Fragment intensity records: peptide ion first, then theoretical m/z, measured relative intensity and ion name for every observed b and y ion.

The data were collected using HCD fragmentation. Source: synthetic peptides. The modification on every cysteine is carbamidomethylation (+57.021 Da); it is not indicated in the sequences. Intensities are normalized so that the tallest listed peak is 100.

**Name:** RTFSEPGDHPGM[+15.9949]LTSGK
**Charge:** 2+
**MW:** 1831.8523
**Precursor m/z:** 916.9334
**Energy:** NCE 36
                mass    RelativeIntensity                  Ion
--------------------------------------------------------------
              147.11                    5                   y1
              204.13                    7                   y2
              291.17                   12                   y3
              392.21                   12                   y4
              505.30                    5                   y5
              514.23                   14                 b9²⁺
              591.27                   16                b11²⁺
              621.30                   27                   b5
              664.79                    8                b12²⁺
              806.41                   11                   y8
              890.40                  100                   b8
             1027.46                   50                   b9

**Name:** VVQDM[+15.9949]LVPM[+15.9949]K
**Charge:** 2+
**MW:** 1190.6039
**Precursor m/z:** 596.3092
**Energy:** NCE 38
                mass    RelativeIntensity                  Ion
--------------------------------------------------------------
              147.11                    6                   y1
              199.14                    9                   b2
              294.15                   15                   y2
              327.20                   44                   b3
              391.20                  100                   y3
              442.23                    3                   b4
              490.27                    7                   y4
              589.27                    2                   b5
              702.35                    2                   b6
              750.39                    1                   y6
              801.42                    6                   b7
              993.47                    1                   y8

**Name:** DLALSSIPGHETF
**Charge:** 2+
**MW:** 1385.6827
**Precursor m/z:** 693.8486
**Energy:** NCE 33
                mass    RelativeIntensity                  Ion
--------------------------------------------------------------
              166.09                    9                   y1
              229.12                   84                   b2
              267.13                    1                   y2
              300.16                   94                   b3
              344.16                    1                 y6²⁺
              396.18                    1                   y3
              400.70                    1                 y7²⁺
              413.24                   14                   b4
              500.27                    4                   b5
              533.24                   11                   y4
              579.79                    1                y11²⁺
              587.30                    2                   b6
              590.26                    4                   y5
              611.31                    1                b12²⁺
              687.31                  100                   y6
              800.39                    8                   y7
              887.43                    4                   y8
              974.46                   10                   y9
             1087.54                    4                  y10
             1158.58                    2                  y11